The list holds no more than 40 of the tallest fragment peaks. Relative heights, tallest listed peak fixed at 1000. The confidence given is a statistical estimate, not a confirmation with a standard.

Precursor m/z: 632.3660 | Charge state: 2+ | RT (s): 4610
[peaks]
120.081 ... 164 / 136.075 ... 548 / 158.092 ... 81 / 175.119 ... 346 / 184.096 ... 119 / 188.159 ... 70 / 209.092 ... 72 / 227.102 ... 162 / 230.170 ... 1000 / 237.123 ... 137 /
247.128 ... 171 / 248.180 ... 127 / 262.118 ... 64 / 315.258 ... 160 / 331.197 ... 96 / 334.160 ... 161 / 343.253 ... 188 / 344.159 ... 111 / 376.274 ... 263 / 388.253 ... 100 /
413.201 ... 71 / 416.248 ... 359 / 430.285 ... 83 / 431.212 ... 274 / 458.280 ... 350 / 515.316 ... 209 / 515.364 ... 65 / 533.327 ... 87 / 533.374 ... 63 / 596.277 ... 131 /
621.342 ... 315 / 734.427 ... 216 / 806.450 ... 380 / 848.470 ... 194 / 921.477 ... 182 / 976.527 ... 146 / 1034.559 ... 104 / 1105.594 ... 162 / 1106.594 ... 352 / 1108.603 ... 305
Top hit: (+229.16)-LDYLNQLR
Posterior probability: 99%
PTMs: a TMT 6/10/11-plex tag on the N-terminus
Precursor mass error: -0.9 ppm
Explained intensity: 51%
Cleavages seen: 7 of 7
From protein: Transcription termination factor 5, mitochondrial (mTerf5, Q9VEB4)
Protein positions: 365-372
Measured neutral mass: 1262.717 Da
Labelled peaks:
175.119 y1
806.450 y6
921.477 y7
343.253 b1
458.280 b2
621.342 b3
734.427 b4
848.470 b5
976.527 b6
158.092 y1-NH3
315.258 a1
430.285 a2
136.075 imm(Y)
230.170 intact tag

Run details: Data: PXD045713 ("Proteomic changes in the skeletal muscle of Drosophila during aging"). The sample under study is from Drosophila melanogaster. Digestion enzyme: trypsin. Measured on Orbitrap Fusion (HCD).